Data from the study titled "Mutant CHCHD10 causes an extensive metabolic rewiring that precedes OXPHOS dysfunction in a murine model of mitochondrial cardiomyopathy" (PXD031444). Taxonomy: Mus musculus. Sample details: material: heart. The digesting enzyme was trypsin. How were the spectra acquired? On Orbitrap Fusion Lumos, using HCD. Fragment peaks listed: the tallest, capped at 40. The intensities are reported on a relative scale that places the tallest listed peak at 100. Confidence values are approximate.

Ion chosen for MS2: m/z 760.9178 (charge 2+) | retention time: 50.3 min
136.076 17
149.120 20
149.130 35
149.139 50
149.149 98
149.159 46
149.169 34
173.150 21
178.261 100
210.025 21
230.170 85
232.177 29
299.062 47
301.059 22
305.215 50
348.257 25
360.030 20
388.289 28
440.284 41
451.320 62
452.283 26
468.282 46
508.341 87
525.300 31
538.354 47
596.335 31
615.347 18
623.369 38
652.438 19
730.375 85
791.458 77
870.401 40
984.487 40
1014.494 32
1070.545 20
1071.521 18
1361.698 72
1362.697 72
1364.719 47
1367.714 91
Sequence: [+304.2071]-FEC[+57.0215]EISK[+304.2071]
Posterior probability: 90%
Modified residues: a TMTpro tag on the N-terminus, carbamidomethylation on C3 and a TMTpro tag on K7; Precursor error: +0.6 ppm; Explained intensity: 13%; Cleavages seen: 4 of 6; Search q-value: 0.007; From protein: Titin (Ttn, A2ASS6); Position in protein: 14182-14188; Residues the ladder does not order: E2-E4
Ions assigned:
305.215	tag ion
451.320	y1
452.283	b1
538.354	y2
870.401	b4